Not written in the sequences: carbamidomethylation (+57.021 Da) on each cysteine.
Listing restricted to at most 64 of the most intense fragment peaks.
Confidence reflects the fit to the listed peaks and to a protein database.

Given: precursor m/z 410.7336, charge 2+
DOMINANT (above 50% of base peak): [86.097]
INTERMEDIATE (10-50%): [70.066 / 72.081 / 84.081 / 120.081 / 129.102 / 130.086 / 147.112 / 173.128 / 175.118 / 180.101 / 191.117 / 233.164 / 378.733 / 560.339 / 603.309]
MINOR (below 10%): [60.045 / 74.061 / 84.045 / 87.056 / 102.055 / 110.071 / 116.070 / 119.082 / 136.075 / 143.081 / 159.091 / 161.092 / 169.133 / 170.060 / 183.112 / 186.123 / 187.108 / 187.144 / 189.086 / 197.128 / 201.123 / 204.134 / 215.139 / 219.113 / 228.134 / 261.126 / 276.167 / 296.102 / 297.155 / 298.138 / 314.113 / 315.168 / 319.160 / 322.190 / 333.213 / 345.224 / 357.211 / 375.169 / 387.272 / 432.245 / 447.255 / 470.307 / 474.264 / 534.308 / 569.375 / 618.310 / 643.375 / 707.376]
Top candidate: LM(ox)INSVK
P(correct): 99%
Next best: none found
Modifications: oxidation on M2
Formula: C35H65N9O11S
Error: +0.3 ppm
Explained intensity: 49%
Cleavages seen: 5 of 6
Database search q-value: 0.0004
Protein: Heterogeneous nuclear ribonucleoprotein U (hnrnpub, Q5RHQ7)
Measured neutral mass: 819.453 Da
Matched peaks: S immonium at 60.05, V immonium at 72.08, K-NH3 immonium at 84.08, L/I immonium at 86.10, N immonium at 87.06, y1-H2O at 129.10, y1-NH3 at 130.09, y1 at 147.11, b2-CH4SO at 197.13, b2 at 261.13, internal-INS-H2O at 297.16, internal-INS at 315.17, y3 at 333.21, internal-M(ox)IN at 375.17, p-CH4SO++ at 378.73, y4 at 447.26, y5 at 560.34, y6-CH4SO at 643.38, y6 at 707.38

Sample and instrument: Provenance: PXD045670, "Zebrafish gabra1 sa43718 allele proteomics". The sample was taken from Danio rerio. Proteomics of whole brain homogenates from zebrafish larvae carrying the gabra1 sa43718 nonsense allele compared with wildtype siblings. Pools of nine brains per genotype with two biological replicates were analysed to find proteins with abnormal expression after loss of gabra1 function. Conditions of this sample: material: whole brain homogenate. The digestion used trypsin. MS/MS acquired on Q Exactive.